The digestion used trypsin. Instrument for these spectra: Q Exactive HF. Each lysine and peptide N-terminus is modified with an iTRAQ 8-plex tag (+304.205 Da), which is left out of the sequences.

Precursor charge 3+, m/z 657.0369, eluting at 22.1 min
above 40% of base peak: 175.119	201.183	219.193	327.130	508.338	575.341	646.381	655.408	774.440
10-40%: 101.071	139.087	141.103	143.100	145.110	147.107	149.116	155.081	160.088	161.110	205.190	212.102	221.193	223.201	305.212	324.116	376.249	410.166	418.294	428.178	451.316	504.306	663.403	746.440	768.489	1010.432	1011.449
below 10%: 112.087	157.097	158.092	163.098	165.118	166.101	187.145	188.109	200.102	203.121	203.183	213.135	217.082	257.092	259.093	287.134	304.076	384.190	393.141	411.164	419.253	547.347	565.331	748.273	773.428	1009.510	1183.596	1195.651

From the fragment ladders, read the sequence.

Precursor: m/z 657.0369; charge: 3+; neutral mass: 1968.089 Da.

The y-ion series, read from the C-terminus, with a start of 19.018 (water plus a proton):
y1 451.316: +432.298 = K(+304.21)
y2 508.338: +57.022 = G
y3 655.408: +147.070 = F
y4 768.489: +113.081 = L/I
y ion 1195.651: +427.162 = residues left unassigned
How far from the last y ion to MH+? 773.45 = residues left unassigned

b series, reading in from the N-terminus, initial value a proton (1.007):
b1 376.249: +375.242 = A with the terminal +304.21
b2 504.306: +128.057 = Q
b3 575.341: +71.035 = A
b4 646.381: +71.040 = A
b5 774.440: +128.059 = Q

These singly charged ions give only part of the sequence: AQAAQ[gap 427.162]LFGK. Read L as L or I.

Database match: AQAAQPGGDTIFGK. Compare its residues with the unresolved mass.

PGGDT weighs 427.170, for the gap of 427.162.
Total: 1968.089 Da calculated, 1968.089 Da from the precursor.

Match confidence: 99%
Fragment annotation:
451.316 y1
508.338 y2
655.408 y3
768.489 y4
1195.651 y9
376.249 b1
504.306 b2
575.341 b3
646.381 b4
774.440 b5
1183.596 b10-H2O
547.347 a3
746.440 a5
212.102 PGG internal
327.130 PGGD internal
428.178 PGGDT internal
101.071 Imm-Q
305.212 cleaved tag